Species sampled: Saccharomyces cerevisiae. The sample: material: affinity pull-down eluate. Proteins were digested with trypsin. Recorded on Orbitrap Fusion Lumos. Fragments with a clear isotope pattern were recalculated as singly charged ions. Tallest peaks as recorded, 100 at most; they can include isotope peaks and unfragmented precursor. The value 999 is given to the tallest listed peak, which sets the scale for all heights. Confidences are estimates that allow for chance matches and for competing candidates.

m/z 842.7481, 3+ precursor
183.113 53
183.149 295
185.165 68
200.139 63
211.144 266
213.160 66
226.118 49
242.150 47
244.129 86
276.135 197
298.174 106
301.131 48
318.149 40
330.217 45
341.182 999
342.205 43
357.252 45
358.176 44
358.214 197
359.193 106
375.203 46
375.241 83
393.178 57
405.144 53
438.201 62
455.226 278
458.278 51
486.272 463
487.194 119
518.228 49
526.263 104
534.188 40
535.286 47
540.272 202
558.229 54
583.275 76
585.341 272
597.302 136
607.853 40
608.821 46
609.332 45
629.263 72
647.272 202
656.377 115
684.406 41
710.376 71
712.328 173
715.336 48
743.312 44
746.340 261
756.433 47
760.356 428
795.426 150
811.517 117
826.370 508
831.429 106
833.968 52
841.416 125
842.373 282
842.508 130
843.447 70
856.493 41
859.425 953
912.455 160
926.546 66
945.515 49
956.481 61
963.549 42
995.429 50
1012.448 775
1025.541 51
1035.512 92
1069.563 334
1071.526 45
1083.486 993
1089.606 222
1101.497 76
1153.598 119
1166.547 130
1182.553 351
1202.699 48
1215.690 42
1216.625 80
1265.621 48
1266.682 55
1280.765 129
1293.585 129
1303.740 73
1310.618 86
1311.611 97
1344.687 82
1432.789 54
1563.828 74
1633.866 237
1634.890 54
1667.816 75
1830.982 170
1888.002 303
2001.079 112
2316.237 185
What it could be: unassigned
Neutral mass: 2525.222 Da